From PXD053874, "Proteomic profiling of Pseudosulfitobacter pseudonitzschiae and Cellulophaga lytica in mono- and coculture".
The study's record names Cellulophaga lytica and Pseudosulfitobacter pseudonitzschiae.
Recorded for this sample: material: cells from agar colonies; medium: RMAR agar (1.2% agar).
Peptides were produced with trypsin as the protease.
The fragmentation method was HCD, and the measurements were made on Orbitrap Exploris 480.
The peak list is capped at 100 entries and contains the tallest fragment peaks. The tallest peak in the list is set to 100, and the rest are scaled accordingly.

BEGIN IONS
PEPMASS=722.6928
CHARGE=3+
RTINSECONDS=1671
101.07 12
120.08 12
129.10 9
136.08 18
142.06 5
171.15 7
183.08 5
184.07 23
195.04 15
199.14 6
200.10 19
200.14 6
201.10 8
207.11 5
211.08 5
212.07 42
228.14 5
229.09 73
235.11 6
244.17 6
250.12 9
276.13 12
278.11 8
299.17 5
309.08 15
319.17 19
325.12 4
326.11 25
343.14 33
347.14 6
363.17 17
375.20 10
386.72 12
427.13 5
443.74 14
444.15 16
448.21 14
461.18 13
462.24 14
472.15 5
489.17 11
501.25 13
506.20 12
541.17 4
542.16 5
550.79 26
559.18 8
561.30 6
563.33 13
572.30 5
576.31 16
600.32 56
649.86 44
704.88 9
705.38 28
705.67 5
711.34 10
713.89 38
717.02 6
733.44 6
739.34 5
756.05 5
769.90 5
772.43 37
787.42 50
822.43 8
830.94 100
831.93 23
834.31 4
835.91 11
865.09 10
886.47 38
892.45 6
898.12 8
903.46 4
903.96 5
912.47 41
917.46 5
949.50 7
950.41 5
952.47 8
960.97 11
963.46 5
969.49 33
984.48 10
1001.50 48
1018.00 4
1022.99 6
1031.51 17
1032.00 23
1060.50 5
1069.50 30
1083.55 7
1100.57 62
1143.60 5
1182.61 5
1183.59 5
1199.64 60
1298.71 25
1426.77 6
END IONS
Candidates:
  NNNYSFQVVVDNPVKEGSR (99%)
Mods: none; Monoisotopic mass: 2165.0501 Da; Precursor error: +3.0 ppm; Explained intensity: 75%; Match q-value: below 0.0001; Source protein: Redoxin domain protein (Celly_2267, F0RG96); Location: 568-586; Species: Cellulophaga lytica; Order taken from the database: P13-V14, G17-R19
Peak labels: imm(Q) at 101.07, imm(F) at 120.08, imm(Y) at 136.08, VV-CO internal at 171.15, VV internal at 199.14, QV-CO internal at 200.14, a2 at 201.10, SF-CO internal at 207.11, b2-H2O at 211.08, b2-NH3 at 212.07, QV internal at 228.14, b2 at 229.09, SF internal at 235.11, NY-CO internal at 250.12, FQ internal at 276.13, NY internal at 278.11, y3 at 319.17, b3-H2O at 325.12, b3-NH3 at 326.11, b3 at 343.14, SFQ internal at 363.17, FQV internal at 375.20, y7++ at 386.72, y8++ at 443.74, y4 at 448.21, SFQV internal at 462.24, b4-NH3 at 489.17, y9++ at 501.25, b4 at 506.20, y10++ at 550.79, y5 at 576.31, y11++ at 600.32, y12++ at 649.86, y13-H2O++ at 704.88, y13-NH3++ at 705.38, y13++ at 713.89, parent-NH3+++ at 717.02, y7 at 772.43, y14++ at 787.42, y15-NH3++ at 822.43, y15++ at 830.94, y8 at 886.47, y16-H2O++ at 903.46, y16-NH3++ at 903.96, y16++ at 912.47, b8-NH3 at 950.41, y17-NH3++ at 960.97, y17++ at 969.49, y9-NH3 at 984.48, y9 at 1001.50, y18-NH3++ at 1018.00, y10-NH3 at 1083.55, y10 at 1100.57, y11-NH3 at 1182.61, y11 at 1199.64, y12 at 1298.71, y13 at 1426.77